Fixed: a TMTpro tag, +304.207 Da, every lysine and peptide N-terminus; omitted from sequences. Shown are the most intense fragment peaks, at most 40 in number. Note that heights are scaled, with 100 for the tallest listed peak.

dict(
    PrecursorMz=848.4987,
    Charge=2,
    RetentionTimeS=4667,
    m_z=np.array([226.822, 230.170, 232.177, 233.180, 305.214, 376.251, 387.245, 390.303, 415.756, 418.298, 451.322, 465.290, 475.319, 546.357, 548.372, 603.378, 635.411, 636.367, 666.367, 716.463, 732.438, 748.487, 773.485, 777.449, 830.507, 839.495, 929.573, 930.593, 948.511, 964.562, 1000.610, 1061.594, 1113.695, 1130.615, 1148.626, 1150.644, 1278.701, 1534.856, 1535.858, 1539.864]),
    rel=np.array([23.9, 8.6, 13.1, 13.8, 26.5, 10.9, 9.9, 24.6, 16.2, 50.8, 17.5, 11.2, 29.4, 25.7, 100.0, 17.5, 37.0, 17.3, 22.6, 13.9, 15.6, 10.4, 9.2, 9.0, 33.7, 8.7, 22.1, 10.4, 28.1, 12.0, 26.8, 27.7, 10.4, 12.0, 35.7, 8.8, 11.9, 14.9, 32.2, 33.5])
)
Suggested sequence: LGAWDTLSPK
Chance of being right: 0.99
Mods: only the fixed ones | Chemical formula: C66[13C]14H128N14[15N]4O21 | Monoisotopic mass: 1694.9853 Da | Share of listed intensity explained: 56% | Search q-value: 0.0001
Fragment annotation: 451.322 = y1 | 548.372 = y2 | 635.411 = y3 | 748.487 = y4 | 964.562 = y6 | 1150.644 = y7 | 1278.701 = y9 | 418.298 = b1 | 475.319 = b2 | 546.357 = b3 | 732.438 = b4 | 948.511 = b6 | 1061.594 = b7 | 1148.626 = b8 | 1130.615 = b8-18 | 390.303 = a1 | 839.495 = prec-18^2 | 305.214 = cleaved tag

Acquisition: The proteins had been digested by trypsin. Instrument = Orbitrap Fusion Lumos.